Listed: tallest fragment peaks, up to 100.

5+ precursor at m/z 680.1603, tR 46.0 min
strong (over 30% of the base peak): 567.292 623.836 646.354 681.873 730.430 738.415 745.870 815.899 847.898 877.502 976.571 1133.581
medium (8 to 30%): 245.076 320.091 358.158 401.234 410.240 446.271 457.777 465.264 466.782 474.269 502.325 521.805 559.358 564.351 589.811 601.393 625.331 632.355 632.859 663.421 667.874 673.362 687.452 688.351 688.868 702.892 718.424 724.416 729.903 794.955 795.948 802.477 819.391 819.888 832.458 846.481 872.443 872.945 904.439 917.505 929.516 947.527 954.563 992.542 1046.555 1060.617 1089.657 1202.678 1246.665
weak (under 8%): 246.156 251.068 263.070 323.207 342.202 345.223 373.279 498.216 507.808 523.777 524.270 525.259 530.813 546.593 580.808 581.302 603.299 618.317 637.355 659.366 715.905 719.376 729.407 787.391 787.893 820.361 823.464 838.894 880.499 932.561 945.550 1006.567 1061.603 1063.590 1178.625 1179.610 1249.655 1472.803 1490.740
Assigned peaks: [(246.156, "y2 +AR"), (345.223, "y3 +V"), (446.271, "y4 +T"), (559.358, "y5 +L"), (687.452, "y6 +K"), (802.477, "y7 +D"), (917.505, "y8 +D"), (1046.555, "y9 +E"), (523.777, "y9^2"), (1133.581, "y10 +S"), (567.292, "y10^2"), (1246.665, "y11 +L"), (623.836, "y11^2"), (688.351, "y12^2 +E"), (1490.740, "y13 +D"), (745.870, "y13^2"), (819.391, "y14^2 +M[+15.9949]"), (546.593, "y14^3"), (847.898, "y15^2 +G"), (904.439, "y16^2 +L"), (603.299, "y16^3"), (1063.590, "b9"), (1178.625, "b10 +D"), (589.811, "b10^2"), (646.354, "b11^2 +I"), (702.892, "b12^2 +I"), (738.415, "b13^2 +A"), (794.955, "b14^2 +I"), (787.391, "y14-64^2"), (815.899, "y15-64^2"), (838.894, "y15-18^2"), (872.443, "y16-64^2"), (580.808, "b10-18^2"), (581.302, "b10-17^2"), (637.355, "b11-18^2"), (729.407, "b13-18^2"), (729.903, "b13-17^2"), (245.076, "int(DE)"), (263.070, "int(M[+15.9949]D)"), (320.091, "int(GM[+15.9949]D)"), (342.202, "int(DII)"), (787.893, "y14-64^2 M+1"), (819.888, "y14^2 M+1"), (872.945, "y16-64^2 M+1")]
Best candidate: ILQDHKSLQDIIAILGM[+15.9949]DELSEDDKLTVAR picked at isotope +1, 0.99
Molecular formula: C146H247N39O51S
Share of listed intensity explained: 52%
Cleavages seen: 20 of 29
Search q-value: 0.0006

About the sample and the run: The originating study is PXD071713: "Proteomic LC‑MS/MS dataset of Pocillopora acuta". organism=Pocillopora acuta. Sample details: material: whole larvae (pool of 10); time: planula larva. Proteins were proteolysed with trypsin. Fragmentation: HCD; instrument: Q Exactive HF.